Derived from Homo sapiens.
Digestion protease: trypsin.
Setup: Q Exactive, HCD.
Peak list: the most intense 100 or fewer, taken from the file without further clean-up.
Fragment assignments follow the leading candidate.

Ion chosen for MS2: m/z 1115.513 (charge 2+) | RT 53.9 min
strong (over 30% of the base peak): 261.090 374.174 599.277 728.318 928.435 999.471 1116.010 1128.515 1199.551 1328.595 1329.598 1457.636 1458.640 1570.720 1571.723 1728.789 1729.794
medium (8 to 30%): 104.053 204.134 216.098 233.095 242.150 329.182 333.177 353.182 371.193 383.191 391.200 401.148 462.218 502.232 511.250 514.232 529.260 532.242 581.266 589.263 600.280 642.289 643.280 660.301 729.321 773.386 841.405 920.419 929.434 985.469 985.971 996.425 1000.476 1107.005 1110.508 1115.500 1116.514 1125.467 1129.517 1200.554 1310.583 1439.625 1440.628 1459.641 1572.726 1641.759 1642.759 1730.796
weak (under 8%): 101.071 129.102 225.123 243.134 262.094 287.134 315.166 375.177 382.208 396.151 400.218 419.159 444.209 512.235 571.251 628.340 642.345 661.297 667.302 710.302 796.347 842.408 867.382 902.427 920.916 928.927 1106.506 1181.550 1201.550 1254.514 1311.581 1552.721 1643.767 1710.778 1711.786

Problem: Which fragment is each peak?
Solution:
101.071: Imm-Q
104.053: Imm-M
129.102: y1-H2O
204.134: y2
216.098: int QS
225.123: int EL-H2O
233.095: a2
242.150: int LQ
243.134: int EL
261.090: b2
262.094: b2 13C
287.134: int QSA
315.166: y3-H2O
329.182: int LQS
333.177: y3
353.182: int ELQ-H2O
371.193: int ELQ
374.174: b3
375.177: b3 13C
396.151: int EHE
400.218: int LQSA
444.209: y4-H2O
462.218: y4
502.232: b4
571.251: b5-H2O
581.266: y5-H2O
589.263: b5
599.277: y5
600.280: y5 13C
642.289: b6-H2O
643.280: b6-NH3
660.301: b6
728.318: y6
729.321: y6 13C
773.386: b7
841.405: y7
842.408: y7 13C
902.427: b8
920.419: y17-NH3²⁺
920.916: y17-NH3²⁺ 13C
928.435: y8
929.434: y8 13C
985.469: y18²⁺
985.971: y18²⁺ 13C
999.471: y9
1000.476: y9 13C
1106.506: prec-H2O²⁺
1107.005: prec-NH3²⁺
1110.508: y10-H2O
1128.515: y10
1129.517: y10 13C
1181.550: y11-H2O
1199.551: y11
1200.554: y11 13C
1201.550: y11 13C2
1310.583: y12-H2O
1311.581: y12-H2O 13C
1328.595: y12
1329.598: y12 13C
1439.625: y13-H2O
1440.628: y13-H2O 13C
1457.636: y13
1458.640: y13 13C
1459.641: y13 13C2
1552.721: y14-H2O
1570.720: y14
1571.723: y14 13C
1572.726: y14 13C2
1641.759: y15
1642.759: y15 13C
1643.767: y15 13C2
1710.778: y16-H2O
1711.786: y16-H2O 13C
1728.789: y16
1729.794: y16 13C
1730.796: y16 13C2

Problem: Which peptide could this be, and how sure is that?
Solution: MELQSALEEAEASLEHEEGK
Estimated confidence: 99%

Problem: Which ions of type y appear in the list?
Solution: y2, y3, y4, y5, y6, y7, y8, y9, y10, y11, y12, y13, y14, y15, y16 and y18.

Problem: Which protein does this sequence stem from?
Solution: Myosin-7 (MYH7, P12883), residues 1538 to 1557.